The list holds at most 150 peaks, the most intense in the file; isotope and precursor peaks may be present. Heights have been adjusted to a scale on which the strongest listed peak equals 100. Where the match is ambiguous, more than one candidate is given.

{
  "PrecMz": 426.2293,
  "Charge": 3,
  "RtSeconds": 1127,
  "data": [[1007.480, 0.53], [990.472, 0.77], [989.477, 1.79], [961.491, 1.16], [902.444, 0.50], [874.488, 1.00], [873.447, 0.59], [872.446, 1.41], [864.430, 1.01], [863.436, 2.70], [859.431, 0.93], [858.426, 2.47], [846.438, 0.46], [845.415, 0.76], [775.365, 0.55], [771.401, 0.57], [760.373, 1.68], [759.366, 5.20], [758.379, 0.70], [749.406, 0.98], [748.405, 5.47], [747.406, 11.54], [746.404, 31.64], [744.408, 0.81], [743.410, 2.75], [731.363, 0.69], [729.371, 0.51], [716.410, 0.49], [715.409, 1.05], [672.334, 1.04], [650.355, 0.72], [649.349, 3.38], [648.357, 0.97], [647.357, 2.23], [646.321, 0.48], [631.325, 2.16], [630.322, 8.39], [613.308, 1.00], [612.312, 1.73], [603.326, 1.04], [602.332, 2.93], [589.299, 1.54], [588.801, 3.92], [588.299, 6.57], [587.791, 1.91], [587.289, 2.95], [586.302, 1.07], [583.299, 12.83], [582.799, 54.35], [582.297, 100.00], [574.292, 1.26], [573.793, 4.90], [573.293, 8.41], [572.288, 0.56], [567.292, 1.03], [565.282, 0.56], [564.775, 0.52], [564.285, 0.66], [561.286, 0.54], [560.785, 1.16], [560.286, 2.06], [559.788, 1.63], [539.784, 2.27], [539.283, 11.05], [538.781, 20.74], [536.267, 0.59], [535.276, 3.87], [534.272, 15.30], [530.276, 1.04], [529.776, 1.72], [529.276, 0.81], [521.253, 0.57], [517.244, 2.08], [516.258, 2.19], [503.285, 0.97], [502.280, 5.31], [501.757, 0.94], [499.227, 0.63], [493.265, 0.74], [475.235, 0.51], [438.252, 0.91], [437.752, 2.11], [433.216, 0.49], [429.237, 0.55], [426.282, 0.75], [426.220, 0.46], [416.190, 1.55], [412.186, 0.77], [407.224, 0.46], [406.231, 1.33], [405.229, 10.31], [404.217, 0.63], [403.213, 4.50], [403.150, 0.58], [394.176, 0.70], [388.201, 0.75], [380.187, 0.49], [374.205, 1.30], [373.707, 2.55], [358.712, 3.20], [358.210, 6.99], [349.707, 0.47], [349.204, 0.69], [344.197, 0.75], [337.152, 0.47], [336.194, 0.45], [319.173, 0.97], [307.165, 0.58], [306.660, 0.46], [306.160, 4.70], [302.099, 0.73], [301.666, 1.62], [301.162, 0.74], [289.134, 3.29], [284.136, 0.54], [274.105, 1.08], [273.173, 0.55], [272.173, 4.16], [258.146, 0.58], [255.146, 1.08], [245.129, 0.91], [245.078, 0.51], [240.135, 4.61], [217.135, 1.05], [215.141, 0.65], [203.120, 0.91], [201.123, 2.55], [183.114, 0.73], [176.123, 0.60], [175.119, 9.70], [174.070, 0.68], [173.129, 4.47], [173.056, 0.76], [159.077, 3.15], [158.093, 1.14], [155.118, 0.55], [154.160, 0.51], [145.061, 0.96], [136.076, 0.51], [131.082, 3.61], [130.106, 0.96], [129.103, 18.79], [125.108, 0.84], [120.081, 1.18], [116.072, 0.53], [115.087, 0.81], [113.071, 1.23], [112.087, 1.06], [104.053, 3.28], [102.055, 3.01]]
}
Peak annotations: y1 at 175.119 | y2 at 306.160 | y3 at 405.229 | y3²⁺ at 203.120 | y4 at 534.272 | y5 at 647.357 | y7 at 863.436 | y9²⁺ at 538.781 | y10²⁺ at 582.297 | b2 at 201.123 | b3 at 258.146 | b5 at 529.276 | b6 at 630.322 | b7 at 743.410 | b8 at 872.446 | y1-NH3 at 158.093 | y2-NH3 at 289.134 | y3-NH3 at 388.201 | y4-H2O at 516.258 | y4-NH3 at 517.244 | y7-H2O at 845.415 | y8-NH3²⁺ at 501.757 | y9-H2O²⁺ at 529.776 | y10-H2O²⁺ at 573.293 | b2-H2O at 183.114 | b3-H2O at 240.135 | b6-H2O at 612.312 | a2 at 173.129 | a7 at 715.409 | internal-SG at 145.061 | internal-TL at 215.141 | internal-SGR at 301.162 | internal-SGRD at 416.190 | imm. E at 102.055 | imm. M at 104.053 | imm. R-NH3 at 112.087 | y1+i at 176.123 | y2+i at 307.165 | y3+i at 406.231 | y9-H2O²⁺+i at 530.276 | y4+i at 535.276 | y9²⁺+i at 539.283 | y9²⁺+2i at 539.784 | y10-H2O²⁺+i at 573.793 | y10-H2O²⁺+2i at 574.292 | y10²⁺+i at 582.799 | y10²⁺+2i at 583.299 | b6+i at 631.325 | y5+i at 648.357 | a7+i at 716.410 | b7+i at 744.408 | b8+i at 873.447
Top candidate: LSGRDTLEVMR - 99%
Modified residues: none
Calculated monoisotopic mass: 1275.6605 Da
Error: +4.3 ppm
Intensity explained: 63%
Cleavages seen: 10 of 10
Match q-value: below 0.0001
Measured neutral mass: 1275.666 Da
Residues whose order the peaks leave open: none
Likely interfering peptide: TGDEKPFVMPR/3 at m/z 426.22, with b2 at 159.077 | y2 at 272.173 | b3 at 274.105 | b4 at 403.150 | y3 at 403.213 | y4 at 502.280 | y5 at 649.349 | y6 at 746.404 | b7 at 775.365

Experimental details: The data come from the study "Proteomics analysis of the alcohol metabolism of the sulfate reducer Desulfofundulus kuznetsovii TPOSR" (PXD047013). The sample was sourced from Desulfofundulus sp. TPOSR. Sample details: strain: TPOSR (DSM 110707); genome: GCF_011393055.1; material: cells; treatment: lactate (20 mM) as electron donor; time: mid-exponential phase. Digested with trypsin. Mass spectrometer: Orbitrap Exploris 480. Fragmentation method: HCD.